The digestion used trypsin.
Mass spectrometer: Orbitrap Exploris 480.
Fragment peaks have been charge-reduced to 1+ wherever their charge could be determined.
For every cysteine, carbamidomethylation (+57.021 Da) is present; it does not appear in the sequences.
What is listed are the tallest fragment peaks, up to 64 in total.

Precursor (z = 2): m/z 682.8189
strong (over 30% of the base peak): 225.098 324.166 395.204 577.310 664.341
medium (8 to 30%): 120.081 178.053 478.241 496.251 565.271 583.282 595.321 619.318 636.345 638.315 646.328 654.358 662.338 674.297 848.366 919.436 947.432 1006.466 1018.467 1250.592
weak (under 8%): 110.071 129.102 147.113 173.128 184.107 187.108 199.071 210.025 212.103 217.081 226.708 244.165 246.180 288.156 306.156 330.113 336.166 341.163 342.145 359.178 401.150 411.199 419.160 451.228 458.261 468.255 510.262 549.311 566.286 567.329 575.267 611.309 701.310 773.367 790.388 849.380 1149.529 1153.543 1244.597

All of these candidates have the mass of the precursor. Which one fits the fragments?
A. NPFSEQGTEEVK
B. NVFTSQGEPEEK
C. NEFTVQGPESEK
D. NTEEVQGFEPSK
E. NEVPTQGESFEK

It's A: NPFSEQGTEEVK. b and y ions with a match: 10 for A, 2 for B, 2 for C, 6 for D and 3 for E.

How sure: confident, 99%
Labelled peaks:
147.113 y1
246.180 y2
662.338 y6
790.388 y7
919.436 y8
1006.466 y9
1153.543 y10
1250.592 y11
212.103 b2
359.178 b3
129.102 y1-H2O
773.367 y7-NH3
341.163 b3-H2O
342.145 b3-NH3
184.107 a2
674.297 precursor-NH3++
120.081 immonium F